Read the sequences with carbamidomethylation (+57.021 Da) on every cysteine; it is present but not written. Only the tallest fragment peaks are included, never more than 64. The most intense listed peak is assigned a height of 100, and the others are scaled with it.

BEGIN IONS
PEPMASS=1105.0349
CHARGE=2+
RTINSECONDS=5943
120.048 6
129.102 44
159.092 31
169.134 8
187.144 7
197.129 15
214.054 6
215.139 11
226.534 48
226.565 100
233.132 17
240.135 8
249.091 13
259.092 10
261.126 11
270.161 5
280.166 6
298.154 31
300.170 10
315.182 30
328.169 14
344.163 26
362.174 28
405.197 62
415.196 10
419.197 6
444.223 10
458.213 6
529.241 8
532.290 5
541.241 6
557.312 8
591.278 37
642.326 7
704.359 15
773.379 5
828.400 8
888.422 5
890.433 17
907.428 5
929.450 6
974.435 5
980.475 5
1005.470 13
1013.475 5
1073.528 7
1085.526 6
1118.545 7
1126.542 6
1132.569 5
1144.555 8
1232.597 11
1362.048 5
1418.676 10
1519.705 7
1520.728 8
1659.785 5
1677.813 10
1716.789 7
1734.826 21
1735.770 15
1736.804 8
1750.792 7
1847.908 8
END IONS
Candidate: ITM(ox)LGGTTWNLDWLWKEE
Reliability: very strong
Formula: C102H149N23O30S
Monoisotopic mass: 2208.0561 Da
Error: -0.4 ppm
Share of listed intensity explained: 56%
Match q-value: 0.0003
Neutral mass: 2208.055 Da
Order taken from the database: I1-T2, G6-T7, K16-E18
Assignments:
- 159.092: imm. W
- 187.144: a2
- 197.129: b2-H2O
- 215.139: b2
- 233.132: internal-M(ox)L-CO
- 249.091: internal-TM(ox)
- 259.092: y2-H2O
- 261.126: internal-M(ox)L
- 300.170: internal-WL
- 315.182: internal-WK
- 344.163: b3-H2O
- 362.174: b3
- 405.197: y3
- 415.196: internal-LDW
- 419.197: internal-TM(ox)LG
- 444.223: internal-WKE
- 529.241: internal-WNLD
- 532.290: b5
- 557.312: internal-LWKE
- 591.278: y4
- 704.359: y5
- 773.379: b8-H2O
- 890.433: y6
- 1005.470: y7
- 1073.528: b10-H2O
- 1118.545: y8
- 1232.597: y9
- 1418.676: y10
- 1519.705: y11
- 1659.785: y13-H2O
- 1677.813: y13
- 1716.789: y14-H2O
- 1734.826: y14
- 1847.908: y15

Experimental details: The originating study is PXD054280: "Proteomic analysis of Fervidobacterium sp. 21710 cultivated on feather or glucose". Conditions of this sample: organism: Fervidobacterium sp; strain: DSM 21710; genome: CP126500. Digestion: trypsin. What were the spectra measured on? Orbitrap Exploris 480.